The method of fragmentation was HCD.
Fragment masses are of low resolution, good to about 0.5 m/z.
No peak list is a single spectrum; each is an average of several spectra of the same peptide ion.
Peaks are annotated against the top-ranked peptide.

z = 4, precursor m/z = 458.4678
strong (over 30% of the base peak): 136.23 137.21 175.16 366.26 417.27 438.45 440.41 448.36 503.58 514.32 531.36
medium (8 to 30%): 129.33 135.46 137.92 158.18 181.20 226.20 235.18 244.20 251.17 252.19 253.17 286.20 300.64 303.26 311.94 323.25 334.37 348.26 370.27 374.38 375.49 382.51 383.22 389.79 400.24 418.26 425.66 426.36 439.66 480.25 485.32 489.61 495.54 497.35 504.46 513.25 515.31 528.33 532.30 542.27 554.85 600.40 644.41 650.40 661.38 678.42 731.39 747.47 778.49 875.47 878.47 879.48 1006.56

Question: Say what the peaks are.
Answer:
158.18	y1-NH3
175.16	y1
286.20	y2-NH3
303.26	y2
348.26	b3-H2O
366.26	b3
400.24	y3-NH3
417.27	y3
418.26	y3 isotope
503.58	b8 2+
514.32	y4-NH3
515.31	y4-NH3 isotope
531.36	y4
532.30	y4 isotope
661.38	y5-NH3
678.42	y5
731.39	b6
878.47	b7
879.48	b7 isotope
1006.56	b8

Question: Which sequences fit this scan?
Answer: MPHLHDFQFFNNQR
Confidence in the match: 99%

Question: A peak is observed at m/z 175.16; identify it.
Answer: The annotation at m/z 175.16 is y1, which stands for the last residue (R), charge 1+.

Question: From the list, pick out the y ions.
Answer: y1, y2, y3, y4 and y5.